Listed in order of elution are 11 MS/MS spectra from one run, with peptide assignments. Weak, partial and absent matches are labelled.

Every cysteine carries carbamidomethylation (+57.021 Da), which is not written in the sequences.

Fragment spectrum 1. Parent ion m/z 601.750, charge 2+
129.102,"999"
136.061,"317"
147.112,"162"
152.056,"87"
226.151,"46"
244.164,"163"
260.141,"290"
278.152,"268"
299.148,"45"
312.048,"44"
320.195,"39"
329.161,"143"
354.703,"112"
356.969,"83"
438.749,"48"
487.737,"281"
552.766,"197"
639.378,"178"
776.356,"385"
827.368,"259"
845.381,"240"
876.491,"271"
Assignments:
147.112  y1
278.152  y2
776.356  y7
260.141  b2
129.102  y1-H2O
845.381  y8-H3PO4
329.161  b3-H3PO4
827.368  b8-H3PO4
552.766  parent-H3PO4^2+
Call: KMS[Phospho]PTGNEMK, probability 0.90
Calculated monoisotopic mass: 1201.4872 Da; Cleavages seen: 4 of 9; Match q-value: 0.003; Measured neutral mass: 1201.485 Da

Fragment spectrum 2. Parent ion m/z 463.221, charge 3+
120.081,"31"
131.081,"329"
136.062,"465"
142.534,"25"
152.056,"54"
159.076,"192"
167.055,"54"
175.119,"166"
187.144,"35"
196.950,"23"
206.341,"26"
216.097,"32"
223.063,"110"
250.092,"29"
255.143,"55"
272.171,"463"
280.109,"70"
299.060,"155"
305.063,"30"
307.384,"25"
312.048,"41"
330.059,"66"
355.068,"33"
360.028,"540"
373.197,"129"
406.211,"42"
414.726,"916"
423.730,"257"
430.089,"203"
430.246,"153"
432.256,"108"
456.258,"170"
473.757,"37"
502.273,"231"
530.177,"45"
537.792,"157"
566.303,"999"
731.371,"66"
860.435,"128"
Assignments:
175.119  y1
272.171  y2
159.076  b2
216.097  b3
255.143  y2-NH3
430.246  y8-H3PO4^2+
473.757  y9-H3PO4^2+
502.273  y10-H3PO4^2+
537.792  y11-H3PO4^2+
566.303  y12-H3PO4^2+
131.081  a2
Call: SAGAGSPARPPS[Phospho]PR, probability 0.70; or SAGAGS[Phospho]PARPPSPR, probability 0.25
Measured neutral mass: 1386.641 Da

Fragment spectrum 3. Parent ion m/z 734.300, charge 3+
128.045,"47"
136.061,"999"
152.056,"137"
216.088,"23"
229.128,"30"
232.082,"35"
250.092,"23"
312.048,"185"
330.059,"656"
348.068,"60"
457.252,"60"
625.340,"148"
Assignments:
457.252  y4
229.128  y4^2+
625.340  y6
Call: TSGGDHAPDSPSGENS[Phospho]PAPQGR, probability 0.30; or TSGGDHAPDS[Phospho]PSGENSPAPQGR, probability 0.20; or TS[Phospho]GGDHAPDSPSGENSPAPQGR, probability 0.05
Measured neutral mass: 2199.878 Da

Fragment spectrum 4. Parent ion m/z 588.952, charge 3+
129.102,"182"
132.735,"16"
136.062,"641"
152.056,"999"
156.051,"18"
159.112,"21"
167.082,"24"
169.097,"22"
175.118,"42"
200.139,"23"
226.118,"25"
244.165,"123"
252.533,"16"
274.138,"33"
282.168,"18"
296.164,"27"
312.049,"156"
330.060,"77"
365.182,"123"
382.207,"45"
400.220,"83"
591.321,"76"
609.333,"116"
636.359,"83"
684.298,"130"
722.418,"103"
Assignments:
244.165  y2
684.298  y6
200.139  b2
609.333  b7
722.418  b8
129.102  y1-H2O
400.220  y4-H3PO4
591.321  b7-H2O
296.164  b7-H2O^2+
226.118  PAG internal
274.138  SVS internal
Call: KAPAGPSLEETSVSS[Phospho]PK, probability 0.70; or KAPAGPSLEETSVS[Phospho]SPK, probability 0.15
Measured neutral mass: 1763.834 Da

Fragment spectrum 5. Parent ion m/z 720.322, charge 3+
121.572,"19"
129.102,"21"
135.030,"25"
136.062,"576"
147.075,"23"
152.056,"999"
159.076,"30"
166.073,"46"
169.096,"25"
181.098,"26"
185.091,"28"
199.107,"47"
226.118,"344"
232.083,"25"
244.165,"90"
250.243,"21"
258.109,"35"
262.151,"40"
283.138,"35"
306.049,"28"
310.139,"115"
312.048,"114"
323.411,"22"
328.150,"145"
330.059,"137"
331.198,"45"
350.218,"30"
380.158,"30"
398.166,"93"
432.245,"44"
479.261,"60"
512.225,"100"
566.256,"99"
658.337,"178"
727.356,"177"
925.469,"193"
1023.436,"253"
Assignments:
244.165  y2
331.198  y3
432.245  y4
658.337  y6
1023.436  y9
512.225  y9^2+
258.109  b3
129.102  y1-H2O
727.356  y7-H3PO4
925.469  y9-H3PO4
398.166  b5-H2O
566.256  b7-H2O
159.076  a2
310.139  PET-H2O internal
328.150  PET internal
Call: EGAASPAPETPQPTS[Phospho]PETSPK, probability 0.85
Calculated monoisotopic mass: 2157.9467 Da; Cleavages seen: 6 of 20; Measured neutral mass: 2157.944 Da

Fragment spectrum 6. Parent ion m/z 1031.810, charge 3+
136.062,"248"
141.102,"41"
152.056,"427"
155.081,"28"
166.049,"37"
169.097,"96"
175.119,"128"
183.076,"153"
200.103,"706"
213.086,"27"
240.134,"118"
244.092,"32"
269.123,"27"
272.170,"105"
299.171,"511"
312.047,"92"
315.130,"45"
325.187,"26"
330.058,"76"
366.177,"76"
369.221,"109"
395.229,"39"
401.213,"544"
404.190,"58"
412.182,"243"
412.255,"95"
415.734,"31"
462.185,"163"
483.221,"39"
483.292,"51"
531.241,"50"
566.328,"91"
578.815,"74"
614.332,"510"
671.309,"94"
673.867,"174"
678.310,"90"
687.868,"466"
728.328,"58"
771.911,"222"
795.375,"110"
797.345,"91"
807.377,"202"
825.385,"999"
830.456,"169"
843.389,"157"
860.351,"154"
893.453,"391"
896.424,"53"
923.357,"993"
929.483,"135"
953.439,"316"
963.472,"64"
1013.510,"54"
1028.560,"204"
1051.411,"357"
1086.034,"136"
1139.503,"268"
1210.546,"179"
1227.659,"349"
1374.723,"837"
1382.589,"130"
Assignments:
175.119  y1
401.213  y3
923.357  y9
462.185  y9^2+
1051.411  y11
860.351  y19^2+
200.103  b2
299.171  b3
412.255  b4
483.292  b5
1028.560  b10
578.815  b12^2+
1227.659  b13
614.332  b13^2+
1374.723  b14
687.868  b14^2+
771.911  b16^2+
893.453  b19^2+
1086.034  b24^2+
671.309  y7-H3PO4
728.328  y8-H3PO4
825.385  y9-H3PO4
896.424  y10-H3PO4
953.439  y11-H3PO4
1139.503  y13-H3PO4
1210.546  y14-H3PO4
1382.589  y16-H3PO4
183.076  b2-NH3
395.229  b4-NH3
566.328  b6-H2O
141.102  PA-CO internal
155.081  PG internal
169.097  PA internal
240.134  PAA internal
244.092  AGD internal
269.123  PGGG internal
315.130  AAGD internal
412.182  PAAGD internal
483.221  PAAGDA internal
Call: AQVLATIHGHAGAFPAAGDAGEGAPGGGSS[Phospho]PER, probability 0.90; or AQVLATIHGHAGAFPAAGDAGEGAPGGGS[Phospho]SPER, probability 0.10
Calculated monoisotopic mass: 3092.4101 Da; Cleavages seen: 14 of 32; Measured neutral mass: 3092.408 Da

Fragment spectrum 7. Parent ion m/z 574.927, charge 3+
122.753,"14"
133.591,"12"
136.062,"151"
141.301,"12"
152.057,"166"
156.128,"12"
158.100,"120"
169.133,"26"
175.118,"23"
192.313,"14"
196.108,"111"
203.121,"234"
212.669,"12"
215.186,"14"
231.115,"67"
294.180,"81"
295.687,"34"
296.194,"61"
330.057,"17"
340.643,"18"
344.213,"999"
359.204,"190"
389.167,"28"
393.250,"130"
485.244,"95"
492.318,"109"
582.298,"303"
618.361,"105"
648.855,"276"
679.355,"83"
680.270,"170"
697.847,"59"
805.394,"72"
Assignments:
175.118  y1
359.204  y3
680.270  y6
340.643  y6^2+
389.167  y7^2+
231.115  b2
485.244  y5-H3PO4
582.298  y6-H3PO4
679.355  y7-H3PO4
697.847  y14-H3PO4^2+
203.121  a2
294.180  VPP internal
296.194  PVV internal
393.250  VPPV internal
492.318  PPVVV internal
Call: MVPPVVVGS[Phospho]PPGS[Phospho]PSR, probability 0.90
Calculated monoisotopic mass: 1721.7613 Da; Cleavages seen: 5 of 15; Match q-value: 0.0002; Measured neutral mass: 1721.759 Da

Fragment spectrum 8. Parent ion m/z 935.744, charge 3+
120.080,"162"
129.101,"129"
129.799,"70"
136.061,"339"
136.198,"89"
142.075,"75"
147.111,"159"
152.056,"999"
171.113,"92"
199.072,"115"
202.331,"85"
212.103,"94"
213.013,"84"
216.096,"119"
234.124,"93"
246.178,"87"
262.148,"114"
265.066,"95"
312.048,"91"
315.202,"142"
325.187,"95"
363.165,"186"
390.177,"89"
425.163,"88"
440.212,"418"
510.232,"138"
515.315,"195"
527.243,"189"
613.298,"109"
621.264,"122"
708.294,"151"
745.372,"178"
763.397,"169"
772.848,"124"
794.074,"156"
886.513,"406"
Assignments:
147.111  y1
246.178  y2
613.298  y5
363.165  b3
510.232  b4
129.101  y1-H2O
315.202  y3-H3PO4
515.315  y5-H3PO4
745.372  y7-H3PO4
621.264  b5-NH3
708.294  b6-NH3
325.187  PNI internal
390.177  NFQ internal
440.212  PNID internal
120.080  imm(F)
Call: FTNFQSPNIDPTEENDLDDSLS[Phospho]VK, probability 0.80; or FTNFQSPNIDPTEENDLDDS[Phospho]LSVK, probability 0.10
Measured neutral mass: 2804.210 Da

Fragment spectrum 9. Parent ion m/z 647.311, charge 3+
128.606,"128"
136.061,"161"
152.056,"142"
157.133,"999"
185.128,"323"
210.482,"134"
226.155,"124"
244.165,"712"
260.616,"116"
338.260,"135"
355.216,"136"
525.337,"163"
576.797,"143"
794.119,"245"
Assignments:
244.165  y2
525.337  y5
185.128  b2
226.155  y2-H2O
157.133  a2
Call: ALSSGGSITS[Phospho]PPLS[Phospho]PALPK, probability 0.25; or ALSSGGS[Phospho]ITSPPLS[Phospho]PALPK, probability 0.05
Measured neutral mass: 1938.911 Da

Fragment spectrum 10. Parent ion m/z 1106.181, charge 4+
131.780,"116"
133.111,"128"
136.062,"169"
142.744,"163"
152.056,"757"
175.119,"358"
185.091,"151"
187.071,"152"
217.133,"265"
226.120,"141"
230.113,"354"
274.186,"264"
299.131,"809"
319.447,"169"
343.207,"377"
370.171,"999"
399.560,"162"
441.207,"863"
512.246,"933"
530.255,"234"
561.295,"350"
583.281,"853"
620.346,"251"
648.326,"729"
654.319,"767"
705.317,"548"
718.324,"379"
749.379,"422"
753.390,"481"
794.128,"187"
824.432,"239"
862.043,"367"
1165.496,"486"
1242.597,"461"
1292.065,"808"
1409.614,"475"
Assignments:
175.119  y1
274.186  y2
561.295  y5
648.326  y6
749.379  y7
1165.496  y11
1409.614  y13
705.317  y13^2+
230.113  b2
299.131  b3-H3PO4
Call: TQS[Phospho]YPTDWSDDESNNPFSSTDANGDSNPFDDDATSGTEVR, probability 0.20; or TQSYPTDWS[Phospho]DDESNNPFSSTDANGDSNPFDDDATSGTEVR, probability 0.10; or TQSYPT[Phospho]DWSDDESNNPFSSTDANGDSNPFDDDATSGTEVR, probability 0.05; or TQSYPTDWSDDES[Phospho]NNPFSSTDANGDSNPFDDDATSGTEVR, probability 0.05
Measured neutral mass: 4420.695 Da

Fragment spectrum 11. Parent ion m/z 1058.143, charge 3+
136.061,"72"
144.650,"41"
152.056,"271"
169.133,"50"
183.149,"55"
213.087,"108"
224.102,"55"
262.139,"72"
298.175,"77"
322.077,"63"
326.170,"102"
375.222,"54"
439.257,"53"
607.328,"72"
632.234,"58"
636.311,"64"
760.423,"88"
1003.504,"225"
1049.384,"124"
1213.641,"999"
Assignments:
262.139  y2
375.222  y3
760.423  y7
1003.504  y9
1213.641  y11
607.328  y11^2+
322.077  b3-H3PO4
1049.384  b9-H3PO4
213.087  PD internal
326.170  PDI internal
439.257  PDIL internal
Call: S[Phospho]AT[Phospho]PVNCEQPDILVSSTPINEGQTVLDK, probability 0.70; or SAT[Phospho]PVNCEQPDILVS[Phospho]STPINEGQTVLDK, probability 0.05
Measured neutral mass: 3171.407 Da

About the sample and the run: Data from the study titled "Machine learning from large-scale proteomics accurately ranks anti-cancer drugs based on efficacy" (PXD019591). The sample was prepared from Homo sapiens. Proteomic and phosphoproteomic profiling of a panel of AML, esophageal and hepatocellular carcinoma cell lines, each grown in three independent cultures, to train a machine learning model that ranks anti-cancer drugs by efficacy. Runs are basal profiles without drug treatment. The sample: material: cancer cell line. For digestion, trypsin was used. Data were collected on Q Exactive Plus.